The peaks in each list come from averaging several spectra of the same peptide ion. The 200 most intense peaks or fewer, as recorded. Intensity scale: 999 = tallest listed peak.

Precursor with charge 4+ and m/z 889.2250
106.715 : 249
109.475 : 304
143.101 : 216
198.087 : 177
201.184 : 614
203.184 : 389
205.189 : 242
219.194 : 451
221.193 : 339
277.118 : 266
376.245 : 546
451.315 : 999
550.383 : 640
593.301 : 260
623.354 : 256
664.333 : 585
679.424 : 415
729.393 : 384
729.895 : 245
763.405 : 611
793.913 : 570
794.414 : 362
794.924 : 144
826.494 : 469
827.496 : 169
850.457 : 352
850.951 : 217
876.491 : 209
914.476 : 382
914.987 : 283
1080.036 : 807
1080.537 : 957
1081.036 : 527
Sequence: [+304.2054]-AC[+57.0215]GAVIVNRPDELQESDIGTGAGLFEVK[+304.2054] (confident)
Mods: an iTRAQ 8-plex tag on the N-terminus, carbamidomethylation on C2 and an iTRAQ 8-plex tag on K28
Calculated mass: 3552.8708 Da
Bond coverage: 15 of 27
Fragment annotation:
277.118	int(FE)
376.245	b1
451.315	y1
550.383	y2
593.301	b3
623.354	b9^2
664.333	b4
679.424	y3
729.393	b11^2
729.895	b11^2 M+1
763.405	b5
793.913	b12^2
794.414	b12^2 M+1
794.924	b12^2 M+2
826.494	y4
827.496	y4 M+1
850.457	b13^2
850.951	b13^2 M+1
876.491	b6
914.476	b14^2
914.987	b14^2 M+1
1080.036	b17^2
1080.537	b17^2 M+1
1081.036	b17^2 M+2

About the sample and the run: The sample under study is from Arabidopsis thaliana. Fragmentation mode: HCD.